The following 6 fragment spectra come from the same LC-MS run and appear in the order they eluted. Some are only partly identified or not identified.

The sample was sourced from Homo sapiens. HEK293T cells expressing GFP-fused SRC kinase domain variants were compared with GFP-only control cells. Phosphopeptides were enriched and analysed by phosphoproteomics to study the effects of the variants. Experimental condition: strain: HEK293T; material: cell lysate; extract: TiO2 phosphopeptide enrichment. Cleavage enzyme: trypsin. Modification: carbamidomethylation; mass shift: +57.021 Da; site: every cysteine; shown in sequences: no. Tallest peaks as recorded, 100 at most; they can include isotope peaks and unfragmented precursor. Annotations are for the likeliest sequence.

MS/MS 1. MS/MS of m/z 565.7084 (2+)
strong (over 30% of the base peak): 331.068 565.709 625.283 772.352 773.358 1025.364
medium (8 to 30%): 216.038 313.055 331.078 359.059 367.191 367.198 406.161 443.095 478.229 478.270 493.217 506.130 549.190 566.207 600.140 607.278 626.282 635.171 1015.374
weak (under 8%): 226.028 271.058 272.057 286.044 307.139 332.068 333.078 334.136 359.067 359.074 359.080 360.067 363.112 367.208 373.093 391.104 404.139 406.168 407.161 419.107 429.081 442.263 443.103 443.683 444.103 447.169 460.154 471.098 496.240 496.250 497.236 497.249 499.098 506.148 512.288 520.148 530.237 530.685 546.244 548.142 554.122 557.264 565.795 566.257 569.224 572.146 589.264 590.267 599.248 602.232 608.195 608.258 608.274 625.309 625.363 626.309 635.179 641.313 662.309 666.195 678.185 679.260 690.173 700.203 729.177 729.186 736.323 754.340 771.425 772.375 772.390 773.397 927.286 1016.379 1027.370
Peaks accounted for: [(331.068, "a2"), (332.068, "a2 isotope"), (359.067, "b2"), (367.198, "y3"), (406.161, "int. FEE"), (478.229, "y4-H2O"), (496.240, "y4"), (506.130, "b3"), (520.148, "int. Y(ph)FE"), (565.709, "precursor^2"), (566.207, "precursor^2 isotope"), (569.224, "int. FEEY"), (607.278, "y5-H2O"), (608.258, "y5-NH3"), (625.283, "y5"), (626.282, "y5 isotope"), (635.171, "b4"), (754.340, "y6-H2O"), (772.352, "y6"), (773.358, "y6 isotope"), (927.286, "b6"), (1015.374, "y7"), (1016.379, "y7 isotope")]
Match: DY(ph)FEEYGK
Conf.: 99%
Runners-up: none close
Elemental formula: C49H64N9O20P
Measured neutral mass: 1129.402 Da
Stretches of unproven order: G7-K8

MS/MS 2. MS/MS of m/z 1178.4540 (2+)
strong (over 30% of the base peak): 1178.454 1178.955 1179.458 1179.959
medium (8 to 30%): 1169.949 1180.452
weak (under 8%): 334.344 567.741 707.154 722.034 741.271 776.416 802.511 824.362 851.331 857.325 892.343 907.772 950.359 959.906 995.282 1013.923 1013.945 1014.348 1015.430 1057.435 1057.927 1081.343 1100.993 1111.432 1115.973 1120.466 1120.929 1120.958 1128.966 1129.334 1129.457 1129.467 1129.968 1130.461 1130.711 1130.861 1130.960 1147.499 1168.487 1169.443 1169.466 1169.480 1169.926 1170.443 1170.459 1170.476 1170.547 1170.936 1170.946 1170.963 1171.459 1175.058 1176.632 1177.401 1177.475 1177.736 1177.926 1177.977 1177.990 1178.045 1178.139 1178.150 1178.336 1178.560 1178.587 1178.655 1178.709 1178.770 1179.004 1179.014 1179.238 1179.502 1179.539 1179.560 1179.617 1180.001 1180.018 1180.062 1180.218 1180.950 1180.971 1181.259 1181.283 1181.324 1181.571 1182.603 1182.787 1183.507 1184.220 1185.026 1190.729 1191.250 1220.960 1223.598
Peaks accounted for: [(741.271, "b6"), (851.331, "y6"), (1129.457, "precursor-H3PO4^2"), (1129.968, "precursor-H3PO4^2 isotope"), (1130.461, "precursor-H3PO4^2 2nd isotope"), (1130.960, "precursor-H3PO4^2 3rd isotope"), (1147.499, "b9"), (1169.443, "precursor-H2O^2"), (1169.949, "precursor-NH3^2"), (1170.443, "precursor-NH3^2 isotope"), (1170.459, "precursor-NH3^2 isotope"), (1178.454, "precursor^2")]
Match: EDTEEHHLRDY(ph)FEQY(ph)GK
Conf.: 60%
Runners-up: another sequence or form [40%]
Measured neutral mass: 2354.893 Da

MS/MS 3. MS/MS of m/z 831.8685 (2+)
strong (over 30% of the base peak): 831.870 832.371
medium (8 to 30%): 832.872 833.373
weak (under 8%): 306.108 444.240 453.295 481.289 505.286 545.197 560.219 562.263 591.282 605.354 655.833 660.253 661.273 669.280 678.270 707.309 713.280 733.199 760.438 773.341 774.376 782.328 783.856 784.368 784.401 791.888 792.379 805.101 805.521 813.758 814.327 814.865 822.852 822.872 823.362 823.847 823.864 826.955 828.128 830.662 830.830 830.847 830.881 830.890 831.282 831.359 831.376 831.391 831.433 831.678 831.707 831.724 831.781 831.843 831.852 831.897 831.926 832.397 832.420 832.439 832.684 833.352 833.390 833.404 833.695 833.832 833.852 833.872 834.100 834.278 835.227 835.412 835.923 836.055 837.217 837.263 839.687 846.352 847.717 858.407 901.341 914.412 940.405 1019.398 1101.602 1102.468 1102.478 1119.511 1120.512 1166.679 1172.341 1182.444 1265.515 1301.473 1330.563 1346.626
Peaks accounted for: [(453.295, "a5"), (481.289, "b5"), (562.263, "y5"), (660.253, "y6-NH3"), (822.852, "precursor-H2O^2"), (831.870, "precursor^2"), (832.371, "precursor^2 isotope"), (1019.398, "y8"), (1182.444, "y9")]
Match: RGPGLYY(ph)VDSEGNR
Conf.: 45%
Runners-up: RGPGLY(ph)YVDSEGNR [15%]; another sequence or form [40%]
The doubt is over which residue is modified.
Measured neutral mass: 1661.722 Da

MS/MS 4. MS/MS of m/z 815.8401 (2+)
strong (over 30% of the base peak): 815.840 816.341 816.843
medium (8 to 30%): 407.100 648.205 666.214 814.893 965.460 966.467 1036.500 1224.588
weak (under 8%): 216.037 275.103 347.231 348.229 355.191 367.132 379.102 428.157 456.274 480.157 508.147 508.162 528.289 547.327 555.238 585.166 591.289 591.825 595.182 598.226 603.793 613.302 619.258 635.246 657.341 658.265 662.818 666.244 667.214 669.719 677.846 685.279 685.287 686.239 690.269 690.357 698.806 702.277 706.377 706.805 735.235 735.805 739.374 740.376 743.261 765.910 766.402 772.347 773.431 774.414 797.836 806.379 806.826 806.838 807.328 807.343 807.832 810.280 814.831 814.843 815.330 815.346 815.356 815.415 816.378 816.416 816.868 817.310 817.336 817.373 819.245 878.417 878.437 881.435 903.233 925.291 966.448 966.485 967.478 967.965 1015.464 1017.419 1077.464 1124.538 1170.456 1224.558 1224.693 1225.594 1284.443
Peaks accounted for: [(347.231, "y3"), (379.102, "a2"), (407.100, "b2"), (480.157, "a3"), (508.147, "b3"), (595.182, "b4"), (603.793, "y12-H2O^2"), (648.205, "b5-H2O"), (666.214, "b5"), (667.214, "b5 isotope"), (706.377, "y6"), (735.235, "b6-H2O"), (806.838, "precursor-H2O^2"), (807.343, "precursor-H2O^2 isotope"), (810.280, "b7"), (815.840, "precursor^2"), (816.341, "precursor^2 isotope"), (816.843, "precursor^2 2nd isotope"), (878.437, "y8"), (925.291, "b8"), (965.460, "y9"), (966.467, "y9 isotope"), (967.478, "y9 2nd isotope"), (1036.500, "y10"), (1224.588, "y12"), (1225.594, "y12 isotope"), (1284.443, "b11")]
Match: Y(ph)YTSASGDEMVSLK
Conf.: 95%
Runners-up: YY(ph)TSASGDEMVSLK [5%]
The doubt is over which residue is modified.
Elemental formula: C67H104N15O28PS
Measured neutral mass: 1629.666 Da
Stretches of unproven order: Y1-Y2, E9-V11, S12-K14

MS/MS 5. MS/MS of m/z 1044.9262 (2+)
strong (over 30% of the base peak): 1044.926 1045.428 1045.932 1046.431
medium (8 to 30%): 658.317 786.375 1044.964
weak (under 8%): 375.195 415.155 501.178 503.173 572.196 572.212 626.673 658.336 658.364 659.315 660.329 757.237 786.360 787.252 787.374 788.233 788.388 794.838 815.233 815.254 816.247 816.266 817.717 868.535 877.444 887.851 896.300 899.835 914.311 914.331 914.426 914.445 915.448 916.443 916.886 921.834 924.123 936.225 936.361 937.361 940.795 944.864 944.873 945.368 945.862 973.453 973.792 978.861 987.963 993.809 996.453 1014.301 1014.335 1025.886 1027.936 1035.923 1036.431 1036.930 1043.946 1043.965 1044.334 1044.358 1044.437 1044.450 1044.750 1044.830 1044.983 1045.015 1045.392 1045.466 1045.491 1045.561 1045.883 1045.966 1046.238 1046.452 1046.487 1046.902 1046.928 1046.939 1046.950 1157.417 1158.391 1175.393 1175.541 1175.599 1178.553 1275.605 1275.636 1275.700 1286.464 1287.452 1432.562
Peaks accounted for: [(375.195, "y3"), (501.178, "b4"), (572.212, "b5"), (658.317, "y6"), (659.315, "y6 isotope"), (786.375, "y7"), (787.252, "a6"), (787.374, "y7 isotope"), (794.838, "y13^2"), (815.233, "b6"), (896.300, "b7-H2O"), (914.311, "b7"), (914.426, "y8"), (936.361, "y15-NH3^2"), (944.873, "y15^2"), (945.368, "y15^2 isotope"), (945.862, "y15^2 2nd isotope"), (1035.923, "precursor-H2O^2"), (1036.431, "precursor-H2O^2 isotope"), (1036.930, "precursor-H2O^2 2nd isotope"), (1044.926, "precursor^2"), (1157.417, "b9-H2O"), (1158.391, "b9-NH3"), (1175.541, "y10"), (1286.464, "b10-NH3")]
Match: SLGY(ph)AY(ph)VNFQQPADAER
Conf.: 99%
Runners-up: none close
Elemental formula: C86H127N23O34P2
Measured neutral mass: 2087.838 Da
Stretches of unproven order: S1-L2, G3-Y4, N8-F9, P12-D14, A15-R17

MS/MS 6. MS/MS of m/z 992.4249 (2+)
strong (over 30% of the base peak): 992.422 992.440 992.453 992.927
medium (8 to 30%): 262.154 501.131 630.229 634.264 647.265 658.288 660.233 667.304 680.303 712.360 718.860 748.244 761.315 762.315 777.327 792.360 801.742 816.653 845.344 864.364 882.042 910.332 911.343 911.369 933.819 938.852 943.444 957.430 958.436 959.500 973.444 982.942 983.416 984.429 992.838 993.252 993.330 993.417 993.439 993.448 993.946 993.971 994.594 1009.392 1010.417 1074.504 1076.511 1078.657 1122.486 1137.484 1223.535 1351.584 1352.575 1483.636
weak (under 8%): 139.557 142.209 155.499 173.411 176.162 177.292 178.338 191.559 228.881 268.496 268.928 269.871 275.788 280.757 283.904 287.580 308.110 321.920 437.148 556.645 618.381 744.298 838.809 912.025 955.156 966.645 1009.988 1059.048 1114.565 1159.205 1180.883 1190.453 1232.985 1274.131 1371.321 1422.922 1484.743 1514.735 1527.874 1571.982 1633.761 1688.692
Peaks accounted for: [(667.304, "y5"), (744.298, "b7-NH3"), (761.315, "b7"), (762.315, "b7 isotope"), (845.344, "b8-NH3"), (910.332, "y6"), (943.444, "precursor-H3PO4^2"), (957.430, "b9-H2O"), (958.436, "b9-H2O isotope"), (983.416, "precursor-H2O^2"), (992.422, "precursor^2"), (1009.392, "y7"), (1074.504, "b10"), (1122.486, "y8"), (1223.535, "y9"), (1351.584, "y10")]
Match: ALDSDMQTLVY(ph)ENYNK
Conf.: 90%
Runners-up: none close
Elemental formula: C82H127N20O33PS
Measured neutral mass: 1982.835 Da
Stretches of unproven order: A1-M6, E12-K16